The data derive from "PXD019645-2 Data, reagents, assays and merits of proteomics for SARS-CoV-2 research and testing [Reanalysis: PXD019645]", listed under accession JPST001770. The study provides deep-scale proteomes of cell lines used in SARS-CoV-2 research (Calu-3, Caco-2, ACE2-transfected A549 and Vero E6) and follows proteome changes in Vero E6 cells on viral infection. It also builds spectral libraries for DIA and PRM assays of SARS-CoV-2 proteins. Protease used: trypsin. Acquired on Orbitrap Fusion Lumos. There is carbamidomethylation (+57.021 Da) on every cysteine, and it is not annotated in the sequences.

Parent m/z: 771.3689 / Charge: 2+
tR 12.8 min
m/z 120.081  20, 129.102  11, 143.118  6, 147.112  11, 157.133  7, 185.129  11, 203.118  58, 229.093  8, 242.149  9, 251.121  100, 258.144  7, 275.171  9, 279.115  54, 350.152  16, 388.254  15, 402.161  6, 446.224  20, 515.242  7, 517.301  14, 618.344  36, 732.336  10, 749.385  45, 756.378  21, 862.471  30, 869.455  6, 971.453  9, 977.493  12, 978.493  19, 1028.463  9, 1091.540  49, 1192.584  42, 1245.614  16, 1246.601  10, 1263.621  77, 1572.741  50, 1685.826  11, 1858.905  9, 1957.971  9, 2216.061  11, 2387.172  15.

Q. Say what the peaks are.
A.
| m/z | ion |
|---|---|
| 147.112 | y1 +K |
| 275.171 | y2 +Q |
| 388.254 | y3 +L |
| 517.301 | y4 +E |
| 618.344 | y5 +T |
| 749.385 | y6 +M |
| 862.471 | y7 +L |
| 977.493 | y8 +D |
| 1091.540 | y9 +N |
| 1192.584 | y10 +T |
| 1263.621 | y11 +A |
| 279.115 | b2 +FM |
| 350.152 | b3 +A |
| 129.102 | y1-H2O |
| 258.144 | y2-NH3 |
| 1245.614 | y11-H2O |
| 1246.601 | y11-NH3 |
| 251.121 | a2 |
| 242.149 | LQ internal |
| 402.161 | ATND internal |
| 120.081 | imm. F |

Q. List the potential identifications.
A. FMATNDLMTELQK - 99%

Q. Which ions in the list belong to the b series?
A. b2 and b3.

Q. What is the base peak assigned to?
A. mz=251.121; ion=a2; description=the first 2 residues (FM), charge 1+, minus CO

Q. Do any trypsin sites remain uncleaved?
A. No site was missed.